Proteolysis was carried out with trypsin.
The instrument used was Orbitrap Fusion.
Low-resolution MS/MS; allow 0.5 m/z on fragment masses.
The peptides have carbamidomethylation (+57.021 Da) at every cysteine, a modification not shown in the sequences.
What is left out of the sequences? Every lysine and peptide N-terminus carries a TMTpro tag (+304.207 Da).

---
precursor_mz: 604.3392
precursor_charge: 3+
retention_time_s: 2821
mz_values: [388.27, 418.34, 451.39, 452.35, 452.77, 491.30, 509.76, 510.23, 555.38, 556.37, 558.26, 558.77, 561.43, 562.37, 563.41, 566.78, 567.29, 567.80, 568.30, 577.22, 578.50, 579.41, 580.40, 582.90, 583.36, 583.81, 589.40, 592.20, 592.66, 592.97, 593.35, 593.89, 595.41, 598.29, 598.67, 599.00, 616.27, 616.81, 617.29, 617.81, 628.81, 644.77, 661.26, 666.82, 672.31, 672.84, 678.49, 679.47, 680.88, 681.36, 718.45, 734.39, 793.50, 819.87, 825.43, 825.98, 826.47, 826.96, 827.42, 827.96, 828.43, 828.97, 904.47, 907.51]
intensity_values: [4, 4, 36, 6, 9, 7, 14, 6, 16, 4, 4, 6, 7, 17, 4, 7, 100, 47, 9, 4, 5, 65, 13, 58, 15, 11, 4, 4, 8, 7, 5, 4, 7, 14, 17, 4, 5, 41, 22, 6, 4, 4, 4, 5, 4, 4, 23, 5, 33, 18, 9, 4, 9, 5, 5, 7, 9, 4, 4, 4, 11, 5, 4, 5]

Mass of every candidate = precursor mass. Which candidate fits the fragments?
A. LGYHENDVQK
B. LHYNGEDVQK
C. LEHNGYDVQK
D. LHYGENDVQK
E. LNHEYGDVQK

It is D, LHYGENDVQK.

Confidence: 0.99
Assignments:
- 418.34: b1
- 451.39: y1
- 452.35: y1 isotope
- 452.77: b5 2+
- 509.76: b6 2+ or y6-H2O 2+
- 555.38: b2
- 556.37: b2 isotope
- 561.43: y2-H2O
- 562.37: y2-NH3
- 563.41: y2-NH3 isotope
- 567.29: b7 2+
- 579.41: y2
- 580.40: y2 isotope
- 598.67: parent-H2O 3+
- 616.81: b8 2+
- 628.81: y8 2+
- 678.49: y3
- 679.47: y3 isotope
- 680.88: b9 2+
- 718.45: b3
- 793.50: y4
- 904.47: b5
- 907.51: y5